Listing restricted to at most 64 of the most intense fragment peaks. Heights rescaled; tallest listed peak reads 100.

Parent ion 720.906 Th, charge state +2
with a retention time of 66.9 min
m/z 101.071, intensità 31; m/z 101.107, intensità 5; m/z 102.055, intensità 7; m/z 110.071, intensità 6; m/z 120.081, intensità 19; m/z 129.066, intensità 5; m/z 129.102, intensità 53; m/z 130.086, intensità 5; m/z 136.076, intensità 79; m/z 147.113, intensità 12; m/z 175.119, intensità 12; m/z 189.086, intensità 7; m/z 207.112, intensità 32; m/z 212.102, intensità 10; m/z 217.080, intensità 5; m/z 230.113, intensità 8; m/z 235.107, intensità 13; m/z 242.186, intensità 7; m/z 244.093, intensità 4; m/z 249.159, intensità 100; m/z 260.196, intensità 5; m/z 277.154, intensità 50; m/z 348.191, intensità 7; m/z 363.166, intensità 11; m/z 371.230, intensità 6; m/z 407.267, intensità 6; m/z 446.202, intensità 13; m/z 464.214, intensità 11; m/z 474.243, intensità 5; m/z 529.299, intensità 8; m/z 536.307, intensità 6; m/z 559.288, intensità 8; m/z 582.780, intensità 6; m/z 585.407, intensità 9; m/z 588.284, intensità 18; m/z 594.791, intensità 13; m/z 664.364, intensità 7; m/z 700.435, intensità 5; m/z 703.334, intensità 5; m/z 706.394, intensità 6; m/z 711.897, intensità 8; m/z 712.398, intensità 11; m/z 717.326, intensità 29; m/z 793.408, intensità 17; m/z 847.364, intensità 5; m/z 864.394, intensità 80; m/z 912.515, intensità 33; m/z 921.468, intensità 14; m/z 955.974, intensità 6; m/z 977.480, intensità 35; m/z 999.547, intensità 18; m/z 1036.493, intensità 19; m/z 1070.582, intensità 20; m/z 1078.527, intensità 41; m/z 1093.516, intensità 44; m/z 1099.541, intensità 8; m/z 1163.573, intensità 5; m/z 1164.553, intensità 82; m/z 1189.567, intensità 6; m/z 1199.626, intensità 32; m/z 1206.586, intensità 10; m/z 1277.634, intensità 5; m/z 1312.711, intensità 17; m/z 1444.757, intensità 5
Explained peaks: a1 at 101.11, imm E at 102.06, y1 at 175.12, b2 at 242.19, b3 at 371.23, b5 at 529.30, y5 at 585.41, y6 at 700.44, p-H2O^2 at 711.90, p-NH3^2 at 712.40, y8 at 912.52, y9 at 999.55, y10 at 1070.58, y11 at 1199.63, y12 at 1312.71
Proposed sequence: KLEASPDDIALLR (firm)
Molecular formula: C63H109N17O21; Calculated mass: 1439.7984 Da; Share of listed intensity explained: 17%; Bond coverage: 8 of 12; Neutral mass: 1439.797 Da

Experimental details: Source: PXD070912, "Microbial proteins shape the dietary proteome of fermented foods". Conditions of this sample: material: tempeh; extract: SDS lysate, S-Trap tryptic peptides. Digestion protease: trypsin. Mass spectrometer: Orbitrap Exploris 480. Fragmentation method: HCD.